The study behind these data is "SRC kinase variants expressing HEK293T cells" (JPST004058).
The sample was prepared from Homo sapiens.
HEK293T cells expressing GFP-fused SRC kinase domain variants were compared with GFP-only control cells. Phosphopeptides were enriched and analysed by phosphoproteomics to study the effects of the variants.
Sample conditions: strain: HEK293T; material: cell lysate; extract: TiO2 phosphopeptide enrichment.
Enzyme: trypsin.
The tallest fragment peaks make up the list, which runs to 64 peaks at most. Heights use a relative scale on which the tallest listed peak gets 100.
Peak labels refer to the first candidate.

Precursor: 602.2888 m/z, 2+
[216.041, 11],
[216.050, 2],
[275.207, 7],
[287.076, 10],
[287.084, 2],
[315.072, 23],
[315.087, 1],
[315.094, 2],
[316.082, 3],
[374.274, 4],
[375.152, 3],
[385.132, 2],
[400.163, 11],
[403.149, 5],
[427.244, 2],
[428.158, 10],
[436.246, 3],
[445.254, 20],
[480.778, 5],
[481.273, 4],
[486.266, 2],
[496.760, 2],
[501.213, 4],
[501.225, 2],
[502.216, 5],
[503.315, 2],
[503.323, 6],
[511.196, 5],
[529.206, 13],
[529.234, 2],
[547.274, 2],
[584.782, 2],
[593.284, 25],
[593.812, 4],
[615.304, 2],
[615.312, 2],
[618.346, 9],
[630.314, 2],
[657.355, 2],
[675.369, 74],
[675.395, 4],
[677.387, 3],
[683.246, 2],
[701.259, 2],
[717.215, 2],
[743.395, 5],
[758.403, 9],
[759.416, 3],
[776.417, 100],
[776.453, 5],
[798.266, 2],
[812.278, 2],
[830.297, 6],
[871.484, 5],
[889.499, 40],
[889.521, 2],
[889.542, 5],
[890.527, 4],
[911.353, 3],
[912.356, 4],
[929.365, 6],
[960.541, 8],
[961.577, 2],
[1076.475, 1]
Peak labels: y2 +KK (275.207); y3 +V (374.274); y4 +E (503.315); y5 +D (618.346); y6 +G (675.369); y7 +T (776.417); y8 +L (889.499); y8^2+ (445.254); y9 +A (960.541); y9^2+ (480.778); b2 +Y[+79.9663]A (315.072); b3 +L (428.158); b4 +T (529.206); b6 +GD (701.259); b7 +E (830.297); b8 +V (929.365); b9^2+ +K (529.234); y6-18 (657.355); y7-18 (758.403); y8-18 (871.484); y8-18^2+ (436.246); b4-18 (511.196); b6-18 (683.246); b7-18 (812.278); b8-18 (911.353); a1 (216.041); a2 (287.076); a3 (400.163); a4 (501.213); p-18^2+ (593.284); int(TGDE) (403.149)
First choice: Y[+79.9663]ALTGDEVKK [0.99]
Modified residues: phosphorylation on Y1 | Formula: C50H83N12O20P | Calculated monoisotopic mass: 1202.5584 Da | Precursor mass error: +3.8 ppm | Share of listed intensity explained: 83% | Observed mass: 1202.563 Da | Order not fixed by the main ion series: none